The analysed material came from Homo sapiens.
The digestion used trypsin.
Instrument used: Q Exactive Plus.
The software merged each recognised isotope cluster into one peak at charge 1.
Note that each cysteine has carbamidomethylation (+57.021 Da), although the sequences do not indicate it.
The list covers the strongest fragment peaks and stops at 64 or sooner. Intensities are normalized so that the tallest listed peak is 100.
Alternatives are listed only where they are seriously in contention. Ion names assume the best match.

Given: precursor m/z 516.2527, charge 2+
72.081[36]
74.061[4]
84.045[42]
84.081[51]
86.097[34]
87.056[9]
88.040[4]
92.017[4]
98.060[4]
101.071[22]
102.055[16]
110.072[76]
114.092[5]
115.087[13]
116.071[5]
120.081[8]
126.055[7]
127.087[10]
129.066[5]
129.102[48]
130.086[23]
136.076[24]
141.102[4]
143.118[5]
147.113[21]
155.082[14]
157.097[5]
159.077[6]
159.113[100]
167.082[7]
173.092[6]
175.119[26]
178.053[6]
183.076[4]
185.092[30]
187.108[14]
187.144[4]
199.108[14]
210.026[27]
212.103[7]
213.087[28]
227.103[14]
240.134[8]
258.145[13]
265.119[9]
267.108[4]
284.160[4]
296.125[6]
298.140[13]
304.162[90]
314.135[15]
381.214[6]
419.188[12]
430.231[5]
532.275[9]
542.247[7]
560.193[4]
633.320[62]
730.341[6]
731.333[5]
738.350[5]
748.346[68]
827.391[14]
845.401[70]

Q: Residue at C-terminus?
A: Arginine, i.e. R.

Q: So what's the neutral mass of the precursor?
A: 1030.491 Da, which is the difference m/z − 1.00728 multiplied by 2.

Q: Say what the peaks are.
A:
  72.081 V immonium
  74.061 T immonium
  84.045 E-H2O immonium
  86.097 L/I immonium
  88.040 D immonium
  102.055 E immonium
  159.113 a2
  175.119 y1
  185.092 internal-PD-CO
  187.108 b2
  213.087 internal-PD
  284.160 b3
  296.125 internal-PDT-H2O
  304.162 y2
  314.135 internal-PDT
  419.188 y3
  532.275 y4
  542.247 internal-PDTID
  633.320 y5
  730.341 y6-H2O
  748.346 y6
  827.391 y7-H2O
  845.401 y7

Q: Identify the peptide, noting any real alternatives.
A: SVPDTIDER - 99%